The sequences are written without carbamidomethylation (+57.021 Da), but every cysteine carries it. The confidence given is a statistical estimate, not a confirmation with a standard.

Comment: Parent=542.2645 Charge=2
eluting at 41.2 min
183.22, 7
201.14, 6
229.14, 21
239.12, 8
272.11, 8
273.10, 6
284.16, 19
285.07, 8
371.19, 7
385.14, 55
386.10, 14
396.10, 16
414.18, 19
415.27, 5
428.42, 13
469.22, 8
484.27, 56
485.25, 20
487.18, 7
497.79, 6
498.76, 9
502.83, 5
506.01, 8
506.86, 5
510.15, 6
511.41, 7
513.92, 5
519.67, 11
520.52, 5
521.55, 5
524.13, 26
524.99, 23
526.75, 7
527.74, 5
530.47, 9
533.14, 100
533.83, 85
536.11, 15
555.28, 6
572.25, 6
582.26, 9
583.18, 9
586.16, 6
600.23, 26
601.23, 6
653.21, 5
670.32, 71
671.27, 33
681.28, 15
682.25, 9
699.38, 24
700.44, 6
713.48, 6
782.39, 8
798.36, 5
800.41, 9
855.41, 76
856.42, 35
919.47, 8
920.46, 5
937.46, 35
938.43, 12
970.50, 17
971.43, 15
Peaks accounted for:
201.14  a2
229.14  b2
284.16  y2
385.14  y3
386.10  y3 iso1
414.18  b4
415.27  b4 iso1
428.42  y7++
484.27  y4
485.25  y4 iso1
533.14  parent-H2O++
572.25  a5
582.26  b5-H2O
600.23  b5
601.23  b5 iso1
653.21  y5-NH3
670.32  y5
671.27  y5 iso1
681.28  b6-H2O
682.25  b6-H2O iso1
699.38  b6
700.44  b6 iso1
782.39  b7-H2O
798.36  y6
800.41  b7
855.41  y7
856.42  y7 iso1
919.47  b8-H2O
937.46  b8
938.43  b8 iso1
970.50  y8
ID: IDGQWVTHQ
Est. probability: 99%
Monoisotopic mass: 1082.5145 Da
Precursor error: -0.1 ppm
Explained intensity: 67%
Backbone bonds with an ion: 8 of 8
Protein: 2,3,4,5-tetrahydropyridine-2,6-dicarboxylate N-succinyltransferase (dapD, Q8X8Y7)
Protein positions: 49-57
Organism: Escherichia coli
Observed mass: 1082.514 Da
Order not shown by the fragments: none

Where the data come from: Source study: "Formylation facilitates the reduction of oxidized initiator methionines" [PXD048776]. Species sampled: Escherichia coli. Recorded for this sample: method: C18 nanoLC, Orbitrap Fusion Lumos, positive mode, DDA CID. Proteolytic enzyme: trypsin. Fragmentation technique: CID. The fragment scans are low resolution (about ±0.5 m/z).